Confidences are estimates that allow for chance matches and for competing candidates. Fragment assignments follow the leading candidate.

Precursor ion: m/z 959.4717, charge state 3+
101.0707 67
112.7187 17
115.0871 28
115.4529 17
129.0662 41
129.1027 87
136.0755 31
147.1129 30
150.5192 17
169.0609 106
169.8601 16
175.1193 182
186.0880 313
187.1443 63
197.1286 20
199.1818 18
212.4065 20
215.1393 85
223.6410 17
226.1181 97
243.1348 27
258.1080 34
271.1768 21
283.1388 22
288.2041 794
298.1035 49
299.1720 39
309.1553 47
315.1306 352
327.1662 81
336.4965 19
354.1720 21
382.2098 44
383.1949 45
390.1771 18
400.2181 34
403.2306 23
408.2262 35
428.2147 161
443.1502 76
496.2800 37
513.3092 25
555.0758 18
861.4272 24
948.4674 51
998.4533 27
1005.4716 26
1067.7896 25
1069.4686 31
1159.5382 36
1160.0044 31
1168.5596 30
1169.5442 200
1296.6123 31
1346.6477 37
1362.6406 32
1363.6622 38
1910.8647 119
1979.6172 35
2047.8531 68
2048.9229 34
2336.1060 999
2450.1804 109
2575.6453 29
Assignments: 101.0707 imm Q | 169.0609 b2-NH3 | 175.1193 y1 | 186.0880 b2 | 197.1286 int(VP) | 215.1393 int(EI-CO) | 226.1181 int(PQ) | 243.1348 int(EI) | 258.1080 int(QE) | 271.1768 y2-NH3 | 288.2041 y2 | 298.1035 b3-NH3 | 309.1553 int(PQT-H2O) | 315.1306 b3 | 327.1662 int(PQT) | 400.2181 a4 | 403.2306 y3 | 428.2147 b4 | 861.4272 y7 | 948.4674 y8 | 1005.4716 y18++ | 1159.5382 y21-H2O++ | 1168.5596 y21++ | 1362.6406 y12 | 1910.8647 y17 | 2336.1060 y21
Call: GQEILPQTVPESNVASQQSEESLDIR, carrying a sodium ion in place of a proton (+21.982 Da) at an undetermined site (confidence 40%)

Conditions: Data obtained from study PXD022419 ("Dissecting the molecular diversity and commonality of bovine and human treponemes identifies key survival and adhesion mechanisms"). Recorded for this sample: material: cell pellet. enzyme=trypsin. Instrument = Q Exactive.